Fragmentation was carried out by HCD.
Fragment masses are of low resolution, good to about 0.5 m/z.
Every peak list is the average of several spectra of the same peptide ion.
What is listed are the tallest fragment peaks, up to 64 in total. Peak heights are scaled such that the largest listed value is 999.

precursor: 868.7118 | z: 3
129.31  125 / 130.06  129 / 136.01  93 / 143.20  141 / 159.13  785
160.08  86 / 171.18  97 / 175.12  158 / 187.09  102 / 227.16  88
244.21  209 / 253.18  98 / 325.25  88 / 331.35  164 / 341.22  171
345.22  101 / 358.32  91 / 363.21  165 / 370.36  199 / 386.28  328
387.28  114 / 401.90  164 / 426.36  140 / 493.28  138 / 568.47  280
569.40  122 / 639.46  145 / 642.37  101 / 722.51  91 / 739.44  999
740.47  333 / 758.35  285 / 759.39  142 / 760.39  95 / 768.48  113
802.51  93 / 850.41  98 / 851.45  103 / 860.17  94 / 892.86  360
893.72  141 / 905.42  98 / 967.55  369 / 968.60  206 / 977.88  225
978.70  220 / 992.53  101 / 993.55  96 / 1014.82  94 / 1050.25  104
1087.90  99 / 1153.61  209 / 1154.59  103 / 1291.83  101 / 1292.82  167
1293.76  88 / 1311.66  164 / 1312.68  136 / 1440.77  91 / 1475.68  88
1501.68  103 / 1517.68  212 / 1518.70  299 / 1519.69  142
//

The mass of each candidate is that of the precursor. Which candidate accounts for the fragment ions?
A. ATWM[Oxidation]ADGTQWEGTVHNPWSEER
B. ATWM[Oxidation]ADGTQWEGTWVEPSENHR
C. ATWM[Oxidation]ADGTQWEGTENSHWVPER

Best fit: B

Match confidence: highly likely, 95%
Peak annotations: [(175.12, "y1"), (426.36, "y3"), (642.37, "y5"), (739.44, "y6"), (370.36, "y6^2"), (967.55, "y8"), (1153.61, "y9"), (1311.66, "y11"), (1440.77, "y12"), (1014.82, "y17^2"), (1050.25, "y18^2"), (850.41, "b8"), (851.45, "y7-NH3"), (341.22, "b3-H2O"), (860.17, "b15-H2O^2"), (159.13, "imm. W"), (740.47, "y6 13C"), (968.60, "y8 13C"), (1154.59, "y9 13C"), (1312.68, "y11 13C")]